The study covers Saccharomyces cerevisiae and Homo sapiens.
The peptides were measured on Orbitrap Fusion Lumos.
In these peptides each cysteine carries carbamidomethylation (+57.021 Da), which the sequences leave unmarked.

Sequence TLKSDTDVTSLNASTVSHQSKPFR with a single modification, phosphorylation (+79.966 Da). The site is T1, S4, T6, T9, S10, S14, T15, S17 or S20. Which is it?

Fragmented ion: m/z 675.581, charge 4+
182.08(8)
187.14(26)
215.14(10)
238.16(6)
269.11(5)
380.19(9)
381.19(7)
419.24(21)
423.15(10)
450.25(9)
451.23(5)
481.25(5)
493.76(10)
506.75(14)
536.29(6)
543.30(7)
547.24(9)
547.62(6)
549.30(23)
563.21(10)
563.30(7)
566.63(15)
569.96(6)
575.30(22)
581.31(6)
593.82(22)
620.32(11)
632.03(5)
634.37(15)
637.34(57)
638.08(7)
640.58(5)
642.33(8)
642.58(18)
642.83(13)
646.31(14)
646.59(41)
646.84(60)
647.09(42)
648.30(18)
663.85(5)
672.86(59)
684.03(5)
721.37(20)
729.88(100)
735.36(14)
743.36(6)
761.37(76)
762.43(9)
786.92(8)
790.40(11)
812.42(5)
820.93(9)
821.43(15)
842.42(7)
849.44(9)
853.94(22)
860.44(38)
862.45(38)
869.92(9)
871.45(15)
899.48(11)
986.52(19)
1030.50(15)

The location is S10: TLKSDTDVTS[Phospho]LNASTVSHQSKPFR. Placement on S10 fits b9^2+ at 481.25 and y15^2+ at 869.92; placement on T9 does not. The evidence from b7 at 761.37, b8 at 860.44 and y15^2+ at 869.92 fits S10 and not T6. The ions y11^2+ at 637.34, y12^2+ at 672.86 and y13^2+ at 729.88 fit S10 and not S14.

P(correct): 95%
Assignments:
187.14  a2
215.14  b2
381.19  b7^2+
419.24  y3
450.25  y7^2+
481.25  b9^2+
493.76  y8^2+
543.30  y9^2+
593.82  y10^2+
634.37  y5
637.34  y11^2+
663.85  y12-H2O^2+
672.86  y12^2+
721.37  y13-NH3^2+
729.88  y13^2+
743.36  b7-H2O
761.37  b7
762.43  y6
820.93  y15-H3PO4^2+
821.43  y15-H3PO4^2+ 13C
860.44  b8
869.92  y15^2+
871.45  y16-H3PO4^2+
899.48  y7
986.52  y8
1030.50  b10-H3PO4